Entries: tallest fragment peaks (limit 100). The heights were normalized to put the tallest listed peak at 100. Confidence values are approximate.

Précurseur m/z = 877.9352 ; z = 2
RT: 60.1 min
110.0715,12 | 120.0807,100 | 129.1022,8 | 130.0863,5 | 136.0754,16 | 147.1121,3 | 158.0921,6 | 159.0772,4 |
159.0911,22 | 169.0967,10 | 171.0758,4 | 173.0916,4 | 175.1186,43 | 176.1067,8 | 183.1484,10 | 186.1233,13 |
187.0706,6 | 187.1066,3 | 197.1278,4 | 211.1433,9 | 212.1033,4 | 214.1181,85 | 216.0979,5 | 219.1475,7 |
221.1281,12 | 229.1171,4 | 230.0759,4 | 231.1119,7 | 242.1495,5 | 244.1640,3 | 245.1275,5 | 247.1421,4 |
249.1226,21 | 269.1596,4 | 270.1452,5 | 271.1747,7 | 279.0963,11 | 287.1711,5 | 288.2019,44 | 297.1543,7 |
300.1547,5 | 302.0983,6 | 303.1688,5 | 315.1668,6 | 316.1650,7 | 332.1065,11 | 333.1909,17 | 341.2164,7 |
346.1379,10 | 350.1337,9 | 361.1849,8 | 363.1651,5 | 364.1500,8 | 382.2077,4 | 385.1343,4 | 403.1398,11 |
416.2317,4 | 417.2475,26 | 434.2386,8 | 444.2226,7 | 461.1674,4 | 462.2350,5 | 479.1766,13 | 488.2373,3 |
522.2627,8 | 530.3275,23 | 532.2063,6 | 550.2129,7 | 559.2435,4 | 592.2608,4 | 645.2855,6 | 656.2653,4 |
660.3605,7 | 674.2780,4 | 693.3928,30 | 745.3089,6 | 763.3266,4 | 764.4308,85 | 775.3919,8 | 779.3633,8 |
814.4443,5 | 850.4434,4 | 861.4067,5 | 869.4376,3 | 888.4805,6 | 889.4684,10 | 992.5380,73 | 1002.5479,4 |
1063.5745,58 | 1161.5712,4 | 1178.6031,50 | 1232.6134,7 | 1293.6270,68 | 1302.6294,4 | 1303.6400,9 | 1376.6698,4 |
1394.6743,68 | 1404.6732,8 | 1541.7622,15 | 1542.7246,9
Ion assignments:
  120.0807 F immonium
  136.0754 Y immonium
  158.0921 y1-NH3
  159.0772 int. DA-CO
  175.1186 y1
  186.1233 a3
  187.0706 int. DA
  214.1181 b3
  219.1475 int. VF-CO
  221.1281 int. FT-CO
  229.1171 int. ID
  231.1119 int. FT-H2O
  247.1421 int. VF
  249.1226 int. FT
  271.1747 y2-NH3
  288.2019 y2
  300.1547 int. DAI
  302.0983 int. DDA
  332.1065 int. TDD
  333.1909 a4
  346.1379 int. FTD-H2O
  350.1337 int. DAY
  361.1849 b4
  364.1500 int. FTD
  417.2475 y3
  434.2386 a5
  444.2226 b5-H2O
  462.2350 b5
  479.1766 int. FTDD
  530.3275 y4
  559.2435 b6-H2O
  674.2780 b7-H2O
  693.3928 y5
  745.3089 b8-H2O
  763.3266 b8
  764.4308 y6
  992.5380 y8
  1063.5745 y9
  1161.5712 y10-NH3
  1178.6031 y10
  1293.6270 y11
  1376.6698 y12-H2O
  1394.6743 y12
Best hit: GGVFTDDAIDAYIELR (prob. 0.99)
Modifications: none; Chemical formula: C78H119N19O27; Theoretical neutral mass: 1753.8523 Da; Precursor error: +2.0 ppm; Share of listed intensity explained: 73%; Cleavages seen: 12 of 15; Precursor neutral mass: 1753.856 Da

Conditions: Peptides were generated by digestion with trypsin. Recorded with HCD fragmentation (instrument: Q Exactive).